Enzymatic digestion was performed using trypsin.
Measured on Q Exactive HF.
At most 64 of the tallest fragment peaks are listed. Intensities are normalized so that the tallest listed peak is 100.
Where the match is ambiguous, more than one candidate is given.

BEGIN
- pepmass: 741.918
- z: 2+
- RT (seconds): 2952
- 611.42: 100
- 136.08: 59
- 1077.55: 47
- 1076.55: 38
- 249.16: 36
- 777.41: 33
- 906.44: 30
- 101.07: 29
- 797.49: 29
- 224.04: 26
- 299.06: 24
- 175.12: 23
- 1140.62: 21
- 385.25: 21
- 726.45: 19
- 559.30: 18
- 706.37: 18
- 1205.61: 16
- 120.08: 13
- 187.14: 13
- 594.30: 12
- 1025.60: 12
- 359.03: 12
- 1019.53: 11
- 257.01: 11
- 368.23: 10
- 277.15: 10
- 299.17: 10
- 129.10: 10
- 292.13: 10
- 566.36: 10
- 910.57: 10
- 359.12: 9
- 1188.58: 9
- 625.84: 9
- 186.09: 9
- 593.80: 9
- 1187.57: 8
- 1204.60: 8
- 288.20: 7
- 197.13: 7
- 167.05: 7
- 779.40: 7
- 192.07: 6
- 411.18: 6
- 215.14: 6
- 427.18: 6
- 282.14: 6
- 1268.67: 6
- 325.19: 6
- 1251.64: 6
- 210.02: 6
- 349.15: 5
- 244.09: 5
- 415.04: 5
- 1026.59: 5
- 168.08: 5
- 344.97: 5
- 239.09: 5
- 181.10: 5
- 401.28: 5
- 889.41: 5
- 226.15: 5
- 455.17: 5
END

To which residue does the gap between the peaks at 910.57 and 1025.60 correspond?
A difference of 115.03 is observed; it matches aspartate (D), residue mass 115.03.

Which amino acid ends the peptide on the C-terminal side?
Arginine [R].

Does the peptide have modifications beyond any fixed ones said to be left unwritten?
Modifications to report: none.

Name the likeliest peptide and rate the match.
LTQDDLADPLLLR 90%

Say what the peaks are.
y(1) = 175.12, y(2) = 288.20, y(3) = 401.28, y(5) = 611.42, y(6) = 726.45, y(7) = 797.49, y(8) = 910.57, y(9) = 1025.60, y(10) = 1140.62, b(2) = 215.14, y(11)-H2O²⁺ = 625.84, b(2)-H2O = 197.13, b(3)-H2O = 325.19, a(2) = 187.14, int QDD = 359.12, immonium Q = 101.07

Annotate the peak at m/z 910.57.
Peak m/z 910.57 -> y(8): the last 8 residues (LADPLLLR), charge 1+.

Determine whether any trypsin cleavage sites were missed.
Missed sites: 0.